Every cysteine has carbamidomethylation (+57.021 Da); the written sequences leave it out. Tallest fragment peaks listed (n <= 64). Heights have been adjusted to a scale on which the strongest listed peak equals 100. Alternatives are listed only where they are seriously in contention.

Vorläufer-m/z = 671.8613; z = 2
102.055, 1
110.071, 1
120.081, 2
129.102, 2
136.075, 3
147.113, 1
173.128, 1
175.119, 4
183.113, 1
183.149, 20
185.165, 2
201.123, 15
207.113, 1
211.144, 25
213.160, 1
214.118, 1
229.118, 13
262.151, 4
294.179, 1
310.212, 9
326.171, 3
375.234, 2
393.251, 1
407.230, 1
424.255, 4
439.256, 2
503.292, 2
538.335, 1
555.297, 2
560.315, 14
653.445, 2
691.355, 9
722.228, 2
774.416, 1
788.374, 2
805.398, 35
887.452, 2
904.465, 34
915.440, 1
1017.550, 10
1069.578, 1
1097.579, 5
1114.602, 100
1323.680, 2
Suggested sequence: VEPLVNMGQISR
How sure: 99%
Mods: none
Formula: C57H99N17O18S
From protein: Delta(24)-sterol reductase (DIM, Q39085)
Protein positions: 130-141
Measured neutral mass: 1341.708 Da
Order taken from the database: V1-E2
Interpreted peaks: 102.055 = E immonium; 175.119 = y(1); 183.149 = int. PL-CO; 185.165 = int. LV-CO; 201.123 = a(2); 211.144 = int. PL; 213.160 = int. LV; 214.118 = int. VN; 229.118 = b(2); 262.151 = y(2); 310.212 = int. PLV; 326.171 = b(3); 375.234 = y(3); 424.255 = int. PLVN; 439.256 = b(4); 503.292 = y(4); 555.297 = int. PLVNM; 560.315 = y(5); 691.355 = y(6); 788.374 = y(7)-NH3; 805.398 = y(7); 904.465 = y(8); 1017.550 = y(9); 1097.579 = y(10)-NH3; 1114.602 = y(10)

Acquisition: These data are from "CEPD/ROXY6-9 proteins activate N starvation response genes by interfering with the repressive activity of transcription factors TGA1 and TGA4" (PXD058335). Derived from Arabidopsis thaliana. Sample details: strain: Col-0; material: root; treatment: biotin 150 µM, 1 h; extract: streptavidin pull-down of biotinylated proteins. The digesting enzyme was trypsin. Instrument: Q Exactive HF. Multiply charged fragments may be listed at their singly charged m/z, since the data were charge-deconvoluted.